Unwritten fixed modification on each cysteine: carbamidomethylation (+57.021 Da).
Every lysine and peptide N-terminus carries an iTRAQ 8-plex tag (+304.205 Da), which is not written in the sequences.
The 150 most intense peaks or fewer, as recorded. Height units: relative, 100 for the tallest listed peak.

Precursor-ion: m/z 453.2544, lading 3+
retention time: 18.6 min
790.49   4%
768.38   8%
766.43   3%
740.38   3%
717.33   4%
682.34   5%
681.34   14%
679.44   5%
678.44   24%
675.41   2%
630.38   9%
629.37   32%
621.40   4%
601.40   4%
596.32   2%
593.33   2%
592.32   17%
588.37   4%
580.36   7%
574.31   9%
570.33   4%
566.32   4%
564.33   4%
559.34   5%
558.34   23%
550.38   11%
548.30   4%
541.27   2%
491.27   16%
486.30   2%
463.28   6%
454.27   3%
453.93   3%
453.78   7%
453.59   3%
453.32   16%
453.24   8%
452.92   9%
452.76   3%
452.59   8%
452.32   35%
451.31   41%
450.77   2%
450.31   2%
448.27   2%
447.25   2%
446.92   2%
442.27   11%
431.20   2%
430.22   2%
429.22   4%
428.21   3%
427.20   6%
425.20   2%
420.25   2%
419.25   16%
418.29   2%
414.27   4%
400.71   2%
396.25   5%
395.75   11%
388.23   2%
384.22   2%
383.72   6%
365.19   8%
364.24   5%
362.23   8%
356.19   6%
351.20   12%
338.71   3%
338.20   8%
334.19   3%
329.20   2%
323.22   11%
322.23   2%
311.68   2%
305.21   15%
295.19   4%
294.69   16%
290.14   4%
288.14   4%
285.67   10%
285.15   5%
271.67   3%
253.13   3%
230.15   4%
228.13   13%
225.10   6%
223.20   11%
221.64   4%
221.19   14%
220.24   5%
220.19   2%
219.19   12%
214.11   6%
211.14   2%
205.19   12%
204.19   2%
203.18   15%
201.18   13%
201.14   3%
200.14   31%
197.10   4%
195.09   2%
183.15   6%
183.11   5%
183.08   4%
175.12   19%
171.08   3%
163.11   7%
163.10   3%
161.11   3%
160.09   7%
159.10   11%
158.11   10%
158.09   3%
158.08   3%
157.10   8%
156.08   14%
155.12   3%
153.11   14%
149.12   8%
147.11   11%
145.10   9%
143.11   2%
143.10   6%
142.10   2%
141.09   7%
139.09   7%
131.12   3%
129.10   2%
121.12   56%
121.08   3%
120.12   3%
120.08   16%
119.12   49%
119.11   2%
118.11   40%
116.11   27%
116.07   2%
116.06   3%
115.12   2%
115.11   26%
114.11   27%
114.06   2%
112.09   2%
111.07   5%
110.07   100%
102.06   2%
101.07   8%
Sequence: GETHAGINVR
ID confidence: 99%
Alternatives: n/a
Calculated mass: 1356.7417 Da
Error: -0.2 ppm
Intensity explained: 40%
From protein: T-complex protein 1 subunit delta (C7M84_016261, A0A423SNI6)
Location: 481-490
Taxon: Penaeus vannamei
Residues the ladder does not order: N8-V9
Fragment matches:
m/z 175.12: y1
m/z 388.23: y3
m/z 558.34: y5
m/z 629.37: y6
m/z 766.43: y7
m/z 383.72: y7(2+)
m/z 362.23: b1
m/z 491.27: b2
m/z 592.32: b3
m/z 365.19: b4(2+)
m/z 400.71: b5(2+)
m/z 429.22: b6(2+)
m/z 158.09: y1-17
m/z 574.31: b3-18
m/z 356.19: b4-18(2+)
m/z 463.28: a2
m/z 564.33: a3
m/z 447.25: prec-18(3+)
m/z 285.15: internal GIN
m/z 384.22: internal GINV
m/z 102.06: imm E
m/z 110.07: imm H
m/z 112.09: imm R-17
m/z 114.11: tag reporter
m/z 115.11: tag reporter
m/z 115.12: tag reporter
m/z 116.11: tag reporter
m/z 118.11: tag reporter
m/z 119.11: tag reporter
m/z 119.12: tag reporter
m/z 120.12: tag reporter
m/z 121.12: tag reporter
m/z 111.07: imm H iso1
m/z 559.34: y5 iso1
m/z 593.33: b3 iso1
m/z 630.38: y6 iso1

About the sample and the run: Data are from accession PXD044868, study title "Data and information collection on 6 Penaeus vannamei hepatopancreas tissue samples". The sample originates from Penaeus vannamei. Sample details: material: hepatopancreas; treatment: white spot syndrome virus infection; time: 12 h post infection. The digestion used trypsin. Spectra were acquired on Q Exactive HF.